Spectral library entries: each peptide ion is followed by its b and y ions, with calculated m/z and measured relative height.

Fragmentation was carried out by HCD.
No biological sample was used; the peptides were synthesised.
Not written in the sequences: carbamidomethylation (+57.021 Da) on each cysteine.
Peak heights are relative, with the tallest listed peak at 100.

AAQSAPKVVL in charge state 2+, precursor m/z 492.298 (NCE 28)
132.1019 Th / 59 y1
143.0815 Th / 41 b2
231.1703 Th / 27 y2
271.1401 Th / 25 b3
278.1969 Th / 3 y5++
313.7154 Th / 2 y6++
327.6821 Th / 3 b7++
330.2387 Th / 2 y3
358.1721 Th / 12 b4
377.2163 Th / 5 b8++
421.2607 Th / 14 y8++
426.7505 Th / 2 b9++
429.2092 Th / 17 b5
456.7793 Th / 2 y9++
458.3337 Th / 6 y4
555.3865 Th / 100 y5
626.4236 Th / 27 y6
654.3569 Th / 12 b7
713.4556 Th / 75 y7
753.4254 Th / 88 b8
841.5142 Th / 12 y8
852.4938 Th / 46 b9

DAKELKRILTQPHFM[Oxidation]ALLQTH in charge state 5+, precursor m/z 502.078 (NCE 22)
156.0768 Th / 5 y1
193.0951 Th / 1 y3++
249.6372 Th / 6 y4++
257.1244 Th / 6 y2
306.1792 Th / 1 y5++
343.1976 Th / 1 b6++
385.1830 Th / 16 y3
421.2481 Th / 1 b7++
432.9260 Th / 1 b11+++
444.2089 Th / 1 b4
488.7497 Th / 1 y8++
498.2671 Th / 51 y4
510.9632 Th / 2 b13+++
559.9860 Th / 1 b14+++
605.8055 Th / 2 y10++
608.9978 Th / 16 b15+++
611.3511 Th / 4 y5
632.6769 Th / 100 b16+++
648.8853 Th / 1 b11++
670.3715 Th / 24 b17+++
682.3882 Th / 1 y6
708.0662 Th / 1 b18+++
765.9412 Th / 1 b13++
948.5117 Th / 1 b16++
1005.0536 Th / 1 b17++

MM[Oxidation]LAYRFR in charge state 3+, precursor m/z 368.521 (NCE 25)
175.1190 Th / 4 y1
279.0832 Th / 5 b2
321.1795 Th / 3 y4++
322.1874 Th / 3 y2
356.6981 Th / 21 y5++
392.1672 Th / 1 b3
413.2401 Th / 100 y6++
486.7578 Th / 91 y7++
641.3518 Th / 1 y4
712.3889 Th / 1 y5

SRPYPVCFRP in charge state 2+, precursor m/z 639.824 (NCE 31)
116.0706 Th / 11 y1
244.1404 Th / 44 b2
272.1717 Th / 3 y2
388.1996 Th / 6 y6++
419.2401 Th / 3 y3
430.7078 Th / 2 b7++
469.7313 Th / 2 y7++
504.2565 Th / 9 b4
518.2577 Th / 13 y8++
579.2708 Th / 2 y4
582.2925 Th / 40 b9++
596.3082 Th / 4 y9++
678.3392 Th / 3 y5
700.3777 Th / 12 b6
775.3920 Th / 31 y6
860.4083 Th / 7 b7
938.4553 Th / 10 y7
1007.4767 Th / 6 b8
1035.5081 Th / 100 y8

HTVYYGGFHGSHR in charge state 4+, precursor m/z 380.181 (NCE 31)
175.1190 Th / 33 y1
239.1139 Th / 61 b2
266.4649 Th / 2 y7+++
285.4720 Th / 2 y8+++
297.1488 Th / 77 y5++
312.1779 Th / 6 y2
338.1823 Th / 45 b3
370.6830 Th / 13 y6++
399.1937 Th / 26 y7++
427.7044 Th / 94 y8++
456.2314 Th / 100 y4
501.2456 Th / 44 b4
509.2361 Th / 22 y9++
593.2903 Th / 39 y5
664.3090 Th / 1 b5
740.3587 Th / 2 y6
797.3801 Th / 1 y7
854.4016 Th / 6 y8

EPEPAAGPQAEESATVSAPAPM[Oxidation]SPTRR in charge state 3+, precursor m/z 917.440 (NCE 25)
175.1190 Th / 2 y1
227.1026 Th / 16 b2
356.1452 Th / 4 b3
430.7240 Th / 4 y7++
514.7689 Th / 9 y9++
550.2875 Th / 3 y10++
593.8035 Th / 4 y11++
595.2722 Th / 4 b6
652.2937 Th / 1 b7
693.8616 Th / 2 y13++
729.3801 Th / 1 y14++
772.8961 Th / 2 y15++
837.4174 Th / 5 y16++
877.4050 Th / 1 b9
901.9387 Th / 7 y17++
937.4573 Th / 7 y18++
1001.4866 Th / 3 y19++
1050.0129 Th / 42 y20++
1078.5237 Th / 100 y21++
1114.0422 Th / 46 y22++
1149.5608 Th / 8 y23++
1198.0872 Th / 31 y24++
1262.6084 Th / 4 y25++

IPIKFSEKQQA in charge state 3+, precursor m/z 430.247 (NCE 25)
211.1441 Th / 5 b2
218.1135 Th / 1 y2
346.1721 Th / 1 y3
474.2671 Th / 1 y4
483.2562 Th / 9 y8++
536.3135 Th / 2 b9++
539.7982 Th / 9 y9++
588.3246 Th / 100 y10++
600.3428 Th / 1 b10++
603.3097 Th / 1 y5
690.3417 Th / 3 y6
837.4101 Th / 6 y7
965.5051 Th / 4 y8
1078.5891 Th / 1 y9

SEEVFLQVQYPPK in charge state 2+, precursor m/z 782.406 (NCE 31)
147.1128 Th / 4 y1
217.0819 Th / 51 b2
244.1656 Th / 14 y2
341.2183 Th / 100 y3
346.1245 Th / 58 b3
445.1929 Th / 20 b4
504.2816 Th / 19 y4
592.2613 Th / 7 b5
632.3402 Th / 13 y5
705.3454 Th / 3 b6
731.4086 Th / 20 y6
859.4672 Th / 26 y7
932.4724 Th / 1 b8
972.5513 Th / 33 y8
1119.6198 Th / 43 y9
1218.6881 Th / 11 y10
1347.7307 Th / 4 y11

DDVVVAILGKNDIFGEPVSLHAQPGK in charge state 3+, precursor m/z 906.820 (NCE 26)
147.1128 Th / 4 y1
231.0612 Th / 7 b2
301.1870 Th / 59 y3
319.1745 Th / 2 y6++
330.1296 Th / 68 b3
375.7165 Th / 3 y7++
419.2325 Th / 7 y8++
429.1980 Th / 59 b4
429.2456 Th / 5 y4
500.2827 Th / 16 y5
517.2931 Th / 95 y10++
528.2664 Th / 32 b5
581.8144 Th / 5 y11++
599.3035 Th / 42 b6
610.3251 Th / 11 y12++
620.3326 Th / 15 b12++
637.3416 Th / 20 y6
676.8746 Th / 5 b13++
683.8593 Th / 19 y13++
712.3876 Th / 39 b7
750.4089 Th / 9 b14++
750.4257 Th / 9 y7
778.9196 Th / 4 b15++
825.4716 Th / 22 b8
837.4577 Th / 22 y8
843.4409 Th / 2 b16++
882.4931 Th / 4 b9
891.9673 Th / 2 b17++
918.9838 Th / 5 y17++
936.5261 Th / 11 y9
947.4945 Th / 47 y18++
1004.0366 Th / 27 y19++
1010.5881 Th / 2 b10
1033.5789 Th / 100 y10
1060.5786 Th / 23 y20++
1096.0972 Th / 52 y21++
1110.0890 Th / 5 b21++
1145.6313 Th / 38 y22++
1162.6215 Th / 7 y11
1195.1655 Th / 10 y23++
1209.6368 Th / 23 b23++
1219.6429 Th / 27 y12
1239.6580 Th / 27 b12
1352.7421 Th / 20 b13
1366.7114 Th / 20 y13
1479.7954 Th / 3 y14
1499.8104 Th / 4 b14
1594.8224 Th / 5 y15
1685.8745 Th / 10 b16
1708.8654 Th / 3 y16

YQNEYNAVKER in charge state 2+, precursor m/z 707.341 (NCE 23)
175.1190 Th / 12 y1
292.1292 Th / 76 b2
304.1616 Th / 11 y2
406.1721 Th / 12 b3
432.2565 Th / 27 y3
531.3250 Th / 10 y4
535.2147 Th / 22 b4
561.7805 Th / 56 y9++
602.3621 Th / 12 y5
625.8098 Th / 28 y10++
716.4050 Th / 32 y6
812.3210 Th / 3 b6
879.4683 Th / 49 y7
883.3581 Th / 3 b7
1008.5109 Th / 23 y8
1122.5538 Th / 100 y9
1239.5641 Th / 9 b10

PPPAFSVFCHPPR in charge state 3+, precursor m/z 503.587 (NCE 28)
175.1190 Th / 6 y1
185.1159 Th / 2 y3++
195.1128 Th / 12 b2
253.6453 Th / 5 y4++
272.1717 Th / 3 y2
333.6606 Th / 4 y5++
363.2027 Th / 2 b4
369.2245 Th / 50 y3
407.1949 Th / 6 y6++
456.7291 Th / 1 y7++
500.2451 Th / 6 y8++
506.2834 Th / 15 y4
510.2711 Th / 3 b5
570.7684 Th / 6 b10++
573.7793 Th / 13 y9++
597.3031 Th / 5 b6
609.2979 Th / 10 y10++
657.8242 Th / 100 y11++
666.3140 Th / 15 y5
696.3715 Th / 8 b7
706.3506 Th / 58 y12++
813.3824 Th / 10 y6
843.4399 Th / 4 b8
912.4509 Th / 3 y7
999.4829 Th / 3 y8
1003.4706 Th / 5 b9
1146.5513 Th / 2 y9